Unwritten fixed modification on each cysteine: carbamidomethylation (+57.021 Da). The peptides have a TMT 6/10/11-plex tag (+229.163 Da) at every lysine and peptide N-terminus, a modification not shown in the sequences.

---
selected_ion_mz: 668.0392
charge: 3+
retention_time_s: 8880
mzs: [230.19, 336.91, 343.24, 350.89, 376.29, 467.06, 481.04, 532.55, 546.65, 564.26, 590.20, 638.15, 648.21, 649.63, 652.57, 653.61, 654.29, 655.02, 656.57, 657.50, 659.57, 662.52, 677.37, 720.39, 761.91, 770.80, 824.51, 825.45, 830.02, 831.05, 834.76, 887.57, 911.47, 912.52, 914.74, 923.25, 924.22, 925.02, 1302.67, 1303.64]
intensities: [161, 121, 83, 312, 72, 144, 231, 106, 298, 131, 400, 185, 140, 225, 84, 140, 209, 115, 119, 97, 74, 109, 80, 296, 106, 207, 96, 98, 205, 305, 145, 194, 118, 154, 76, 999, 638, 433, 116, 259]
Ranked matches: {"LKPYMSFLTQCR": 0.99}
PTMs: only the fixed ones
Formula: C85[13C]8H150N20[15N]2O22S2
Calculated mass: 2001.0946 Da
Bonds covered: 10 of 11
Organism: Homo sapiens
Stretches of unproven order: P3-Y4
Matched peaks: y(4)+ = 564.26; y(5)+ = 677.37; y(6)+ = 824.51; y(7)+ = 911.47; y(10)+ = 1302.67; b(1)+ = 343.24; b(2)++ = 350.89; b(4)++ = 481.04; b(5)++ = 546.65; b(6)++ = 590.20; b(8)++ = 720.39; b(9)++ = 770.80; b(10)++ = 834.76; b(11)++ = 914.74; y(5)-H2O+ = 659.57; b(7)-H2O++ = 654.29; b(10)-H2O++ = 825.45; b(9)-NH3++ or b(9)-H2O++ = 761.91

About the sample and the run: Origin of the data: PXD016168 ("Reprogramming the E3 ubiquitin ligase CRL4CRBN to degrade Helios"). The biological source of the sample is Homo sapiens. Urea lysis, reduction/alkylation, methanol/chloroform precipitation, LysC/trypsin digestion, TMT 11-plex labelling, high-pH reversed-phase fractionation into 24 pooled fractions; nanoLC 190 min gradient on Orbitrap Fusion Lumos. Sample conditions: run type: fraction series; strain: Jurkat; material: cells; health: T-cell acute lymphoblastic leukemia cell line; time: 4 hours; tmt channels: vehicle (DMSO) x3, ALV1 1 µM, ALV2 1 µM; fraction: 22. Digested with trypsin. Instrument: Orbitrap Fusion Lumos; fragmentation: CID. Fragment m/z values are accurate only to about 0.5.